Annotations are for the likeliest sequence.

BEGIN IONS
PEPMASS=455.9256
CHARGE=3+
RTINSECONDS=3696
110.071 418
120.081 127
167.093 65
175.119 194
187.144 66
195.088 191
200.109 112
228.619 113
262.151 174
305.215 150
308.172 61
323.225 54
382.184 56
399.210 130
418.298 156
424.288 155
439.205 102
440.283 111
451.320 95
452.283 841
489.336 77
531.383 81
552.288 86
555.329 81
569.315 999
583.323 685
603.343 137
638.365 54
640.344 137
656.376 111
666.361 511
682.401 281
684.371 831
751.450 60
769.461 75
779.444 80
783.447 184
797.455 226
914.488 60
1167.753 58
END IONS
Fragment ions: {"175.119": "y1", "262.151": "y2", "399.210": "y3", "200.109": "y3 2+", "228.619": "y4 2+", "569.315": "y5", "682.401": "y6", "783.447": "y7", "914.488": "y8", "452.283": "b1", "583.323": "b2", "684.371": "b3", "797.455": "b4", "382.184": "y3-NH3", "439.205": "y4-NH3", "552.288": "y5-NH3", "666.361": "b3-H2O", "779.444": "b4-H2O", "424.288": "a1", "555.329": "a2", "656.376": "a3", "769.461": "a4", "167.093": "internal GH-CO", "195.088": "internal GH", "308.172": "internal LGH", "110.071": "immonium H", "120.081": "immonium F", "305.215": "intact tag"}
Leading candidate: [TMTpro]-FMTLLGHSR, probability 99%
PTMs: a TMTpro tag on the N-terminus; Formula: C55[13C]7H101N15[15N]2O15S; Intensity explained: 87%; Protein: 2-oxoglutarate dehydrogenase-like, mitochondrial (Ogdhl, D3ZQD3); Taxon: Rattus norvegicus; Observed mass: 1364.755 Da; Order taken from the database: none

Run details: The sample is from Rattus norvegicus. Conditions of this sample: material: hippocampus; time: aged (70 weeks old at start); tmt mix: ethanol gavage and water gavage rats; fraction: 2. Enzymatic digestion was performed using trypsin. Mass spectrometer: Q Exactive HF.